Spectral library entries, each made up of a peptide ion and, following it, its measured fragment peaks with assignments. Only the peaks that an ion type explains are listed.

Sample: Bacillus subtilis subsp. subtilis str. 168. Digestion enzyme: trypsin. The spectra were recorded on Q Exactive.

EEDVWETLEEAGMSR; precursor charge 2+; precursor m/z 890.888
159.092 ... 230 immonium W
231.097 ... 172 a2
241.083 ... 301 b2-H2O
356.109 ... 613 b3-H2O
374.121 ... 300 b3
450.217 ... 137 y4
473.191 ... 94 b4
521.250 ... 206 y5
641.259 ... 97 b5-H2O
650.293 ... 165 y6
659.276 ... 82 b5
779.340 ... 318 y7
993.468 ... 885 y9
1122.514 ... 665 y10
1308.587 ... 999 y11
Match probability: 99%